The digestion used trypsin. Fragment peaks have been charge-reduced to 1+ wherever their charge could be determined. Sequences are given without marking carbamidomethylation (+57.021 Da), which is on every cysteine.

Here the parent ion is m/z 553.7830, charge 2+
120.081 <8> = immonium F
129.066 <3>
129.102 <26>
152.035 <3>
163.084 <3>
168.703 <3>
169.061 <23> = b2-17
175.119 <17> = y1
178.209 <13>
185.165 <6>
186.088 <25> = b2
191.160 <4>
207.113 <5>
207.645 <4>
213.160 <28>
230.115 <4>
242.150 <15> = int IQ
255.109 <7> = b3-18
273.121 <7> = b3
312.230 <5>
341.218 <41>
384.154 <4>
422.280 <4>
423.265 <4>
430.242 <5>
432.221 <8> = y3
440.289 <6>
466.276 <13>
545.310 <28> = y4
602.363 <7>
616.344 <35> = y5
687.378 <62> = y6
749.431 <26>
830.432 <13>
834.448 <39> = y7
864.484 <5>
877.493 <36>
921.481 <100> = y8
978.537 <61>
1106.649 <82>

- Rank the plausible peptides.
  GQSFAAIQER
How sure: 0.99
Competing matches: none in contention

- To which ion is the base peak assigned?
  The ion observed at m/z 921.481 is y8. It represents the last 8 residues (SFAAIQER), charge 1+.

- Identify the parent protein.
  SFRICE_024793 (SFRICE_024793, A0A2H1VF40, Spodoptera frugiperda), residues 440 to 449; it is shared, with other genes numbering 2.

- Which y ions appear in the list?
  y1, y3, y4, y5, y6, y7 and y8.

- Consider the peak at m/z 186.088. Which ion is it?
  Assignment for m/z 186.088: b2, i.e. the first 2 residues (GQ), charge 1+.